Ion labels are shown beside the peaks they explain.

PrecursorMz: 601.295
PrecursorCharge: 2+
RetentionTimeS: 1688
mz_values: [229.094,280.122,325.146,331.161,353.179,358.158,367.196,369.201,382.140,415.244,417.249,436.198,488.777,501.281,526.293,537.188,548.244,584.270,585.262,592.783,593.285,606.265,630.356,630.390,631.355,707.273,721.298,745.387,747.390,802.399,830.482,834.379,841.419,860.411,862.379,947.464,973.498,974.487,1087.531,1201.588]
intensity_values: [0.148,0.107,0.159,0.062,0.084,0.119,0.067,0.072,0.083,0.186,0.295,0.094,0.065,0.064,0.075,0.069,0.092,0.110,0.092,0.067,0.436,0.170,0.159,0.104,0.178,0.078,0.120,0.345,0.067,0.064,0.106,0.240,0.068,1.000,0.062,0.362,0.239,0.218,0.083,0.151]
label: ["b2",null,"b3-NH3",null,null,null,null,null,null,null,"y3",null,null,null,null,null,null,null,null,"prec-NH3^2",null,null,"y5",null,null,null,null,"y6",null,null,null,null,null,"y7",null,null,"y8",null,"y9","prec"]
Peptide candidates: {"NNIDDNVIER": "very high"}
Theoretical neutral mass: 1200.5735 Da
Cleavages seen: 6 of 9
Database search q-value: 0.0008
Observed mass: 1200.575 Da
Order not fixed by the main ion series: N6-V7, I8-R10

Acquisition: The sample derives from Flavobacterium johnsoniae. Conditions of this sample: medium: CYE medium. The enzyme used for digestion was trypsin. The instrument in this experiment was timsTOF Pro.